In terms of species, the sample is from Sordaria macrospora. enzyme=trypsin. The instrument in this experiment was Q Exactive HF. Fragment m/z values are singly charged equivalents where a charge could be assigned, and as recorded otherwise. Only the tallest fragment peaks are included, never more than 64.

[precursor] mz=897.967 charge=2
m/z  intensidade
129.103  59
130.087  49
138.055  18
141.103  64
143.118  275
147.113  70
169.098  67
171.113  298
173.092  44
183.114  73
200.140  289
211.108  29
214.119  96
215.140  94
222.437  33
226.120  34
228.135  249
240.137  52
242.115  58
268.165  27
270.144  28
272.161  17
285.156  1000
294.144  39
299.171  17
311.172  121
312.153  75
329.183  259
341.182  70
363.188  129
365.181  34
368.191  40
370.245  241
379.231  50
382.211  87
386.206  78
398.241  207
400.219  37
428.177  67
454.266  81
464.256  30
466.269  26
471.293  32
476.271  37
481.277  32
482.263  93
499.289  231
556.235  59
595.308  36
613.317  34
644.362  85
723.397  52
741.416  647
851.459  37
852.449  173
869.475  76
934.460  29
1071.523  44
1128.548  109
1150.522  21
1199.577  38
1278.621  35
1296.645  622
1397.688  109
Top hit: AVNITPAGSDQPPALSEK
Assignment confidence: very strong
Mods: none; Formula: C77H127N21O28; Monoisotopic mass: 1793.9159 Da; Bond coverage: 11 of 17; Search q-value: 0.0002; Organism: Sordaria macrospora; Measured neutral mass: 1793.919 Da; Order not fixed by the main ion series: A1-V2, P6-A7, G8-D10, P13-A14, S16-E17
Interpreted peaks: 129.10 = y1-H2O, 130.09 = y1-NH3, 141.10 = int PA-CO, 143.12 = a2, 147.11 = y1, 169.10 = int PA, 171.11 = b2, 200.14 = int NI-CO, 214.12 = int VN, 215.14 = int IT, 226.12 = int QP, 228.14 = int NI, 270.14 = int TPA, 272.16 = int ALS, 285.16 = b3, 311.17 = int NIT-H2O, 329.18 = int NIT, 363.19 = y3, 370.25 = a4, 398.24 = b4, 428.18 = int SDQP, 466.27 = int PPALS, 471.29 = a5, 476.27 = y4, 481.28 = b5-H2O, 482.26 = b5-NH3, 499.29 = b5, 556.24 = int PAGSDQ, 595.31 = int PPALSE, 644.36 = y6, 741.42 = y7, 851.46 = y8-H2O, 852.45 = y8-NH3, 869.48 = y8, 1128.55 = y11, 1296.65 = y13, 1397.69 = y14